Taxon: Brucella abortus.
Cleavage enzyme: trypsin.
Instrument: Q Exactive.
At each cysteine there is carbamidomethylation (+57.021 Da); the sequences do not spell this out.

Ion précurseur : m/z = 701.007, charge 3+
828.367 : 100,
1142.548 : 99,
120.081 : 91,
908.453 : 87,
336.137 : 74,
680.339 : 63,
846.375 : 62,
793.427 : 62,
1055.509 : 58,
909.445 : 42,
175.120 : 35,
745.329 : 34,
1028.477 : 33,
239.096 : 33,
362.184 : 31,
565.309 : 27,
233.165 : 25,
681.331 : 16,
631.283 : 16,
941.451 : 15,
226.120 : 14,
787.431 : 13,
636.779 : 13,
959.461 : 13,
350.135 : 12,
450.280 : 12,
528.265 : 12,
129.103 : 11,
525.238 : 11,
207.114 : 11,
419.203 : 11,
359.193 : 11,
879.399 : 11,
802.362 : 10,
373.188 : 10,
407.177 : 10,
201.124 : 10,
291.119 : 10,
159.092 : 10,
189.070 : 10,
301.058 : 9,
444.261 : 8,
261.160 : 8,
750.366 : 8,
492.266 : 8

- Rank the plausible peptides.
  (pyro)-QIHGPDGGTISFDLDDFKR
Assignment confidence: 99%
Other contenders: n/a

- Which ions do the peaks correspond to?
  175.120: y(1), 450.280: y(3), 565.309: y(4), 680.339: y(5), 793.427: y(6), 908.453: y(7), 1055.509: y(8), 528.265: y(8)^2, 1142.548: y(9), 362.184: b(3), 419.203: b(4), 631.283: b(6), 745.329: b(8), 846.375: b(9), 959.461: b(10), 207.114: b(2)-H2O, 336.137: b(7)-NH3^2, 828.367: b(9)-H2O, 941.451: b(10)-H2O, 1028.477: b(11)-H2O, 201.124: int(IS), 350.135: int(SFD), 359.193: int(GTIS), 120.081: immonium F

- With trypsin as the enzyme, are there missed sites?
  Yes; the enzyme missed 1, after K18.

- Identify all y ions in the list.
  y1, y3, y4, y5, y6, y7, y8 and y9.

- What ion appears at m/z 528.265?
  At m/z 528.265: y(8)^2, corresponding to the last 8 residues (FDLDDFKR), charge 2+.

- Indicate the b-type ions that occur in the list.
  b3, b4, b6, b8, b9 and b10.